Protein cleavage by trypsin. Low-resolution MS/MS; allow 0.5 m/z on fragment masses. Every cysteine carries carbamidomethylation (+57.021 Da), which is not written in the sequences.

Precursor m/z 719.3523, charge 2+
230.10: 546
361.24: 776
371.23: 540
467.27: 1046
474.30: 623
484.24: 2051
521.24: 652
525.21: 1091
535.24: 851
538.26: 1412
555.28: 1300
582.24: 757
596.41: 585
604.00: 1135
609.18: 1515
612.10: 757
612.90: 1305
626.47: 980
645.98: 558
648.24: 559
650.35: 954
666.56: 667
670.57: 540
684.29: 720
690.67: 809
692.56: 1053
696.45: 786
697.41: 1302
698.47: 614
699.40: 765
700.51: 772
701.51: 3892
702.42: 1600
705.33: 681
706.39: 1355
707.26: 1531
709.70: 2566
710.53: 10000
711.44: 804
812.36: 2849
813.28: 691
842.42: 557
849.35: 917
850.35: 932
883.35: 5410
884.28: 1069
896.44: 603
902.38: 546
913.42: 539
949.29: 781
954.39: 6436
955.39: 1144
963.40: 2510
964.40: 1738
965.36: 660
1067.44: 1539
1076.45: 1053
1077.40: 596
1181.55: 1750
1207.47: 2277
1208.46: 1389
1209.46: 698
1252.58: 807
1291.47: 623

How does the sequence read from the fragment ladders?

Precursor: m/z 719.3523; charge: 2+; neutral mass: 1436.690 Da.

y fragments, read from the C-terminus, starting with one water and one proton (19.018):
y 525.21: +506.19 = a gap of unknown composition
y 596.41: +71.20 = A
y 697.41: +101.00 = T
y 812.36: +114.95 = D
y 883.35: +70.99 = A
y 954.39: +71.04 = A
y 1067.44: +113.05 = L/I
y 1181.55: +114.11 = N
y 1252.58: +71.03 = A
How far from the last y ion to MH+? 185.12 = tentatively A + N, or G + K/Q, order unknown

From a start of one proton (1.007), the b ions read from the N-terminal end:
b 371.23: +370.22 = a gap of unknown composition
b 484.24: +113.01 = L/I
b 555.28: +71.04 = A
b 842.42: +287.14 = tentatively M + R, or T + W, order unknown
b 913.42: +71.00 = A
b 1291.47: +378.05 = a gap of unknown composition
Delta mass, final b ion to full peptide (MH+ minus water): 128.22 = K/Q

Reading, N- to C-terminus: [gap 185.12]ANLAADTA[gap 378.05](K/Q) (unresolved stretches are given as masses). Leu and Ile weigh the same, so both are written L.

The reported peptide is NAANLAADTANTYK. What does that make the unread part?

185.12 = NA (calculated 185.080)
378.05 = NTY (calculated 378.154)
The whole peptide comes to 1436.690 Da, against 1436.690 measured.

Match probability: 99%
Peak annotations: b4 371.23 | b5-NH3 467.27 | b5 484.24 | y4 525.21 | b6-NH3 538.26 | b6 555.28 | y11-H2O++ 582.24 | y5 596.41 | b7-NH3 609.18 | y6 697.41 | y6 13C 698.47 | precursor-H2O++ 710.53 | y7 812.36 | y7 13C 813.28 | b9 842.42 | y8 883.35 | y8 13C 884.28 | b10-NH3 896.44 | b10 913.42 | y9 954.39 | y9 13C 955.39 | y10 1067.44 | y11 1181.55 | y12 1252.58 | b13 1291.47